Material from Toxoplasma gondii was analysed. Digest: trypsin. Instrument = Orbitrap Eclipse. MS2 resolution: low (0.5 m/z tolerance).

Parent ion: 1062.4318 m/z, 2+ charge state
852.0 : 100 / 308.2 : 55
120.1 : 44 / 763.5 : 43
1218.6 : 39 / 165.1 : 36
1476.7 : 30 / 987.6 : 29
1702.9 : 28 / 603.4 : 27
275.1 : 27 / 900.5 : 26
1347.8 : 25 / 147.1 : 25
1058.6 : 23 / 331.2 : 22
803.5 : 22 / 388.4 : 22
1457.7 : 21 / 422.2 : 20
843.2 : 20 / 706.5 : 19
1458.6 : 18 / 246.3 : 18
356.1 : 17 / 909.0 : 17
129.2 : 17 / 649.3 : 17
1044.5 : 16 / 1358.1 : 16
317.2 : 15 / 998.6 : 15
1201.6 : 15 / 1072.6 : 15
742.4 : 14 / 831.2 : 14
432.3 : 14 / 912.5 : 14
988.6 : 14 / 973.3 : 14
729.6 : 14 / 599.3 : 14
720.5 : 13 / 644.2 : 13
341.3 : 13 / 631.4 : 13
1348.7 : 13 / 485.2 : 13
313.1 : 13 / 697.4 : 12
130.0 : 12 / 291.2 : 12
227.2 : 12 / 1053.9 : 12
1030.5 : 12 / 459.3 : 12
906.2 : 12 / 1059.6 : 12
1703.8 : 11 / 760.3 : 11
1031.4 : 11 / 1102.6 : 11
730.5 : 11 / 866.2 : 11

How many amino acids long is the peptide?
Residue count: 19.

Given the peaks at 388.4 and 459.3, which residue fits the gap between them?
The step is 70.9; alanine (A) has residue mass 71.0 and matches it.

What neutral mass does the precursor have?
2122.849 Da, i.e. (m/z − 1.00728) × 2.

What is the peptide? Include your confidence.
FC[Carbamidomethyl]NPEEEC[Carbamidomethyl]ASHC[Carbamidomethyl]GSAAAVK
Est. probability: 0.99

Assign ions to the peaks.
y1-H2O = 129.2, y1 = 147.1, y2 = 246.3, b2-NH3 = 291.2, b2 = 308.2, y3 = 317.2, y4 = 388.4, b3 = 422.2, y5 = 459.3, y7 = 603.4, b5-NH3 = 631.4, b6-NH3 = 760.3, y8 = 763.5, y15²⁺ = 803.5, y16²⁺ = 852.0, y9 = 900.5, y17²⁺ = 909.0, y10 = 987.6, y10 iso1 = 988.6, precursor-H2O²⁺ = 1053.9, y11 = 1058.6, y11 iso1 = 1059.6, y12-NH3 = 1201.6, y12 = 1218.6, y13 = 1347.8, y13 iso1 = 1348.7, y14 = 1476.7, y16 = 1702.9, y16 iso1 = 1703.8

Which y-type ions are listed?
y1, y2, y3, y4, y5, y7, y8, y9, y10, y11, y12, y13, y14, y15, y16 and y17.